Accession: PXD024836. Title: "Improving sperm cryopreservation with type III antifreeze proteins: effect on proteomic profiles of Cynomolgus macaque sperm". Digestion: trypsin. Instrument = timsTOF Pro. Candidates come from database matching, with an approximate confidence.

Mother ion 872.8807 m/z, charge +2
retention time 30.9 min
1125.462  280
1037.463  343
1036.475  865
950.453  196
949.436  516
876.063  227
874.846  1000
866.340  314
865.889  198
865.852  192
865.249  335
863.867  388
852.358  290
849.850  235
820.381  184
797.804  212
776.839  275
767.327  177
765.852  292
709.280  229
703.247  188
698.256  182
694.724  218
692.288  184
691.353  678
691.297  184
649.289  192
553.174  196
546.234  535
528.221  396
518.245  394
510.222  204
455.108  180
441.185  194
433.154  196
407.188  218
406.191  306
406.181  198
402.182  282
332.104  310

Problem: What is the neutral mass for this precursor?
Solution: That works out to 1743.747 Da: (m/z − 1.00728) × 2.

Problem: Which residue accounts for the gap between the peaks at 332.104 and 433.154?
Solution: They sit 101.050 apart, and that matches threonine (T) (residue mass 101.048).

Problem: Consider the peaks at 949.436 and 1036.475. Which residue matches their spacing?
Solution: With a residue mass of 87.032, serine (S) matches the gap of 87.039.

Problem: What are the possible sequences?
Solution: SEDTLYSEEATLDSGK, 0.99

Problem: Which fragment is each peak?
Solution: y4+ at 406.191, y7+ at 691.353, y9+ at 949.436, y10+ at 1036.475, b3+ at 332.104, b4+ at 433.154, b5+ at 546.234, b10+ at 1125.462, y8-NH3++ at 402.182, y10-NH3++ at 510.222, y15-H2O++ at 820.381, b5-H2O+ at 528.221, b6-H2O+ at 691.297, a5+ at 518.245, parent-H2O++ at 863.867

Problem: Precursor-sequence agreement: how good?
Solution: The calculated value is m/z 872.8916, and the resulting error is -12.5 ppm.